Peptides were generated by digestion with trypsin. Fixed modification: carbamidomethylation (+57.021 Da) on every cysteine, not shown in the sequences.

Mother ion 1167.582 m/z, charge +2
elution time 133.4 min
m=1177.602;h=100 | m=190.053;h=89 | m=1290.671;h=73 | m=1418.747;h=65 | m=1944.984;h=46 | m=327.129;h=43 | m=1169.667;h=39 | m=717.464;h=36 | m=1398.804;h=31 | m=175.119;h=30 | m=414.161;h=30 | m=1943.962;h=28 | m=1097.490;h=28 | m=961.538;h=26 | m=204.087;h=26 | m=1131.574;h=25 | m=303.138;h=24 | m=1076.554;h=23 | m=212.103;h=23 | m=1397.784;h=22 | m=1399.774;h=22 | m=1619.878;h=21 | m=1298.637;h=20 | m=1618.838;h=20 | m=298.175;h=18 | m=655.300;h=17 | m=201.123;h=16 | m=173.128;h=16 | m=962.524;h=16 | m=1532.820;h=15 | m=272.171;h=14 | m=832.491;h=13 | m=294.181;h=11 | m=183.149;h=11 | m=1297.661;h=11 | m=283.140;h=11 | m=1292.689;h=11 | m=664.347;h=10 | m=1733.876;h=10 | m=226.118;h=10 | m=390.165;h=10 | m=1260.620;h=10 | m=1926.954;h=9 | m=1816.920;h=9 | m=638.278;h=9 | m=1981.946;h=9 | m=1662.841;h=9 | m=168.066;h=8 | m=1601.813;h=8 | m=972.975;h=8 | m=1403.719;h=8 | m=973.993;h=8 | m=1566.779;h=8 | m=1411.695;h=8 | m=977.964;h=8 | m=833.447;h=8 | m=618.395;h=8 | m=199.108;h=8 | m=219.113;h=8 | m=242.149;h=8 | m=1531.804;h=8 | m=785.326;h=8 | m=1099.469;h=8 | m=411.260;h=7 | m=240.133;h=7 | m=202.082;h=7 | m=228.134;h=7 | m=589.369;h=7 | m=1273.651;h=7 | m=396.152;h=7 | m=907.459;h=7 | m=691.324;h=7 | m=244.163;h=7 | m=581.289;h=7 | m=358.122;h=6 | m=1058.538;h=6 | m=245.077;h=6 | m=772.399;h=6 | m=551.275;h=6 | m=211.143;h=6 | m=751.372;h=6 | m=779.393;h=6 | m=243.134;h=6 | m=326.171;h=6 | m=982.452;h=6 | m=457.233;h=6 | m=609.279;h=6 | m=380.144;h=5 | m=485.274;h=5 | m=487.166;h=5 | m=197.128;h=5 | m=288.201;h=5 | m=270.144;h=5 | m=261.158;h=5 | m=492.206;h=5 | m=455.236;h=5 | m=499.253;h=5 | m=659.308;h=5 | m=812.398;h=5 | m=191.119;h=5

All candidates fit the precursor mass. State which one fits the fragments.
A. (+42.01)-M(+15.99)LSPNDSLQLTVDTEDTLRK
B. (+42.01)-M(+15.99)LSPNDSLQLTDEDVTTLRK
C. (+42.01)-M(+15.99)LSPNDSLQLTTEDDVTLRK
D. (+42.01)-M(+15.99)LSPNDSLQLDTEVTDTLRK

Answer: B ((+42.01)-M(+15.99)LSPNDSLQLTDEDVTTLRK). Matched b and y fragment ions: 11 for A, 15 for B, 11 for C and 12 for D.

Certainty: very high
Labelled peaks: 618.395: y5, 717.464: y6, 832.491: y7, 961.538: y8, 1076.554: y9, 1177.602: y10, 1290.671: y11, 1418.747: y12, 1531.804: y13, 1618.838: y14, 1733.876: y15, 1944.984: y17, 190.053: b1, 303.138: b2, 390.165: b3, 1058.538: y9-H2O, 1273.651: y11-NH3, 1601.813: y14-NH3, 1926.954: y17-H2O, 326.171: b3-CH4SO, 785.326: b7-H2O, 298.175: internal-LSP, 327.129: internal-PND, 414.161: internal-SPND, 655.300: internal-PNDSLQ